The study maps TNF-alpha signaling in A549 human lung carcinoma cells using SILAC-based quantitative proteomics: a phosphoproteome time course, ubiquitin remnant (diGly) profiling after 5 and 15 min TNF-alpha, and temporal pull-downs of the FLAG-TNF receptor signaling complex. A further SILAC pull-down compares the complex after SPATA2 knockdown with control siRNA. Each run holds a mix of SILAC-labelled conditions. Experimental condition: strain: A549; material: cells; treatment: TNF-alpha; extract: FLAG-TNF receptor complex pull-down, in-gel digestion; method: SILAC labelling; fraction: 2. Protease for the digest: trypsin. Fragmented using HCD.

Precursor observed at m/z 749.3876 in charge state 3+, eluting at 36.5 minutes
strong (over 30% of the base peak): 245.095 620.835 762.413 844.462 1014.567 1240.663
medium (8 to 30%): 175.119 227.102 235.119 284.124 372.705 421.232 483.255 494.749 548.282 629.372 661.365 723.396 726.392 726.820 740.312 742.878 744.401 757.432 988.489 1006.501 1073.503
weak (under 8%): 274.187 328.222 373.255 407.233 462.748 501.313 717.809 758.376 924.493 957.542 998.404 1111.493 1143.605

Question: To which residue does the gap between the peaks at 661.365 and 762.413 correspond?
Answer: Observed 101.048, residue mass 101.048, matched to threonine (T).

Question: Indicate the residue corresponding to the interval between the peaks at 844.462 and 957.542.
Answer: A residue mass of 113.084, that of leucine or isoleucine (L/I), matches the observed gap of 113.080.

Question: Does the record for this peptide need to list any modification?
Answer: Yes, modified as follows: oxidation on M9.

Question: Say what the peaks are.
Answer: 1240.663 (y11) | 762.413 (b7) | 844.462 (y7) | 1014.567 (y9) | 245.095 (int PM[Oxidation]) | 620.835 (y11++) | 744.401 (b7-H2O) | 1006.501 (b9) | 494.749 (b9-H2O++) | 742.878 (y13++) | 661.365 (b6) | 421.232 (b8-H2O++) | 548.282 (b5) | 175.119 (y1) | 372.705 (b7-H2O++) | 629.372 (y5) | 757.432 (y6) | 235.119 (b2) | 284.124 (int PEG) | 988.489 (b9-H2O) | 227.102 (int PE) | 328.222 (int ILT) | 501.313 (y4) | 274.187 (y2) | 1143.605 (y10) | 373.255 (y3) | 957.542 (y8)

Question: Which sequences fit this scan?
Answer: HPEAILTPM[Oxidation]PEGLSQQQVVR (confidence 90%)

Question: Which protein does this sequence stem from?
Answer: Rho guanine nucleotide exchange factor 10 (ARHGEF10, O15013), residues 403 to 422.

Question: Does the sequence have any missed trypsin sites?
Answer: Missed cleavages: none.

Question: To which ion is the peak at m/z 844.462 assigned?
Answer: m/z 844.462 = y7; the last 7 residues (SQQQVVR), charge 1+.

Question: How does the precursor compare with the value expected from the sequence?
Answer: By calculation the m/z is 749.3914, which means an error of -5.1 ppm.